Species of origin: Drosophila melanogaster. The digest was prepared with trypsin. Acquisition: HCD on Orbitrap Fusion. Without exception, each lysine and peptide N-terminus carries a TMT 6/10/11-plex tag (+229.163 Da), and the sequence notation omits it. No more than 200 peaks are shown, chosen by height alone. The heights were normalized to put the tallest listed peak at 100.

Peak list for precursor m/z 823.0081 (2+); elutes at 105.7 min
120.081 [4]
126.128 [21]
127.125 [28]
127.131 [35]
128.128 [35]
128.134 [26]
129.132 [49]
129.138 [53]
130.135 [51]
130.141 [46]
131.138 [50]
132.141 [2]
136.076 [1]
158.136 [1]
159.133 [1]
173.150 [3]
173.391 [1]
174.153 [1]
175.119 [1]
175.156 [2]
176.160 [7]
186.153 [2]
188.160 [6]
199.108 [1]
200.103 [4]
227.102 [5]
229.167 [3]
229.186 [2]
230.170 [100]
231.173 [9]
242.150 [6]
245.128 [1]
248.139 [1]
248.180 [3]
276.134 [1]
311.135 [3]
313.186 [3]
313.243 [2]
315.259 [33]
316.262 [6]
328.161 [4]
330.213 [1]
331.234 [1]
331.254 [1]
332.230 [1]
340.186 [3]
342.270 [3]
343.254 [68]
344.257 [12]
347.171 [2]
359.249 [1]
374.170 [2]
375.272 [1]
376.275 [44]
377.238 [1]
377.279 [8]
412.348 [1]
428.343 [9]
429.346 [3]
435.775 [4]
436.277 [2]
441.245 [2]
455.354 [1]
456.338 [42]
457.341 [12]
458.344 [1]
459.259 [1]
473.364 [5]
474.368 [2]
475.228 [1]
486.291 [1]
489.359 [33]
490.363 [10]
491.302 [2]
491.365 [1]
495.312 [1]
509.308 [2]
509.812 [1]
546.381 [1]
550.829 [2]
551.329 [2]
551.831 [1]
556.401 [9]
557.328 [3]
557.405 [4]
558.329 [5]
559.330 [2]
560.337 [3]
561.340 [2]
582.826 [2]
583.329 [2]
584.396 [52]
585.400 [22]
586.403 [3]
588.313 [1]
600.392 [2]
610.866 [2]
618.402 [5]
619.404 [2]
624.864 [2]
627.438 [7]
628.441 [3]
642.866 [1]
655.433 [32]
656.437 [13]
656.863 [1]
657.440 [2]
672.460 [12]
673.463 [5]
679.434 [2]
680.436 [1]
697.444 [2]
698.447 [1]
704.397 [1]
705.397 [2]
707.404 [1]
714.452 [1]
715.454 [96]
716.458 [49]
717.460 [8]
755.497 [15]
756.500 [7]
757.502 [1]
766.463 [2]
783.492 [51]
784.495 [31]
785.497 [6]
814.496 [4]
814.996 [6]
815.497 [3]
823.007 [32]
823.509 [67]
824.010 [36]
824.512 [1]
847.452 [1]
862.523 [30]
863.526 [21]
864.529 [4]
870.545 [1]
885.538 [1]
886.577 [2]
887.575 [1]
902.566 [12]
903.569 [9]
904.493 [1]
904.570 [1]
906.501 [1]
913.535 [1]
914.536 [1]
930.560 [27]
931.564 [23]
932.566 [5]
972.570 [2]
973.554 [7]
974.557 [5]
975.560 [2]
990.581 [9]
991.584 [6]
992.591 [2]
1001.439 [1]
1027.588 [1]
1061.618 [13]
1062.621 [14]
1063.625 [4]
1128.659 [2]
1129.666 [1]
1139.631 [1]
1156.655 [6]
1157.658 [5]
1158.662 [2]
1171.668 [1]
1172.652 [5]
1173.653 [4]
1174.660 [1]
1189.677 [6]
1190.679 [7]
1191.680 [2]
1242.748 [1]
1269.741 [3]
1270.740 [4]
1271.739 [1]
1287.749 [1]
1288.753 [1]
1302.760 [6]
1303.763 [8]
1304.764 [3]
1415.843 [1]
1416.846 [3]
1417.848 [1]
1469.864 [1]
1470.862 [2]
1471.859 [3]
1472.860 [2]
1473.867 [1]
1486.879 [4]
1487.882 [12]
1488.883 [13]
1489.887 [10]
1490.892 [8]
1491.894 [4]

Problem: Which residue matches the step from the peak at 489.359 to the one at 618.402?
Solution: Observed 129.043, residue mass 129.043, matched to glutamate (E).

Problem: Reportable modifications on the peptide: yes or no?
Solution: No, none.

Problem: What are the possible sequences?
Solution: LLQAQFPELK
P(correct): 0.99

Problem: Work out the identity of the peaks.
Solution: 120.081 [immonium F], 126.128 [reporter ion], 127.125 [reporter ion], 127.131 [reporter ion], 128.128 [reporter ion], 128.134 [reporter ion], 129.132 [reporter ion], 129.138 [reporter ion], 130.135 [reporter ion], 130.141 [reporter ion], 131.138 [reporter ion], 132.141 [reporter ion+i], 199.108 [internal PE-CO], 200.103 [internal QA], 227.102 [internal PE], 230.170 [intact tag], 231.173 [intact tag+i], 242.150 [internal LQ], 245.128 [internal FP], 248.139 [internal QF-CO], 276.134 [internal QF], 313.186 [internal LQA], 315.259 [a1], 316.262 [a1+i], 328.161 [internal QAQ], 340.186 [internal PEL], 343.254 [b1], 344.257 [b1+i], 347.171 [internal AQF], 359.249 [y1-NH3], 374.170 [internal FPE], 376.275 [y1], 377.279 [y1+i], 428.343 [a2], 429.346 [a2+i], 441.245 [internal LQAQ], 456.338 [b2], 457.341 [b2+i], 458.344 [b2+2i], 475.228 [internal QAQF], 489.359 [y2], 490.363 [y2+i], 491.365 [y2+2i], 556.401 [a3], 557.405 [a3+i], 584.396 [b3], 585.400 [b3+i], 586.403 [b3+2i], 600.392 [y3-H2O], 618.402 [y3], 619.404 [y3+i], 627.438 [a4], 628.441 [a4+i], 655.433 [b4], 656.437 [b4+i], 657.440 [b4+2i], 697.444 [y4-H2O], 698.447 [y4-H2O+i], 715.454 [y4], 716.458 [y4+i], 717.460 [y4+2i], 755.497 [a5], 756.500 [a5+i], 757.502 [a5+2i], 766.463 [b5-NH3], 783.492 [b5], 784.495 [b5+i], 785.497 [b5+2i], 814.496 [precursor-NH3²⁺], 814.996 [precursor-NH3²⁺+i], 815.497 [precursor-NH3²⁺+2i], 823.007 [precursor²⁺], 862.523 [y5], 863.526 [y5+i], 864.529 [y5+2i], 902.566 [a6], 903.569 [a6+i], 904.570 [a6+2i], 913.535 [b6-NH3], 930.560 [b6], 931.564 [b6+i], 932.566 [b6+2i], 972.570 [y6-H2O], 973.554 [y6-NH3], 974.557 [y6-NH3+i], 975.560 [y6-NH3+2i], 990.581 [y6], 991.584 [y6+i], 992.591 [y6+2i], 1061.618 [y7], 1062.621 [y7+i], 1063.625 [y7+2i], 1128.659 [a8], 1129.666 [a8+i], 1139.631 [b8-NH3], 1156.655 [b8], 1157.658 [b8+i], 1158.662 [b8+2i], 1171.668 [y8-H2O], 1172.652 [y8-NH3], 1173.653 [y8-NH3+i], 1174.660 [y8-NH3+2i], 1189.677 [y8], 1190.679 [y8+i], 1191.680 [y8+2i], 1269.741 [b9], 1270.740 [b9+i], 1271.739 [b9+2i], 1302.760 [y9], 1303.763 [y9+i], 1304.764 [y9+2i]

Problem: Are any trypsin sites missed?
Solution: The peptide contains none.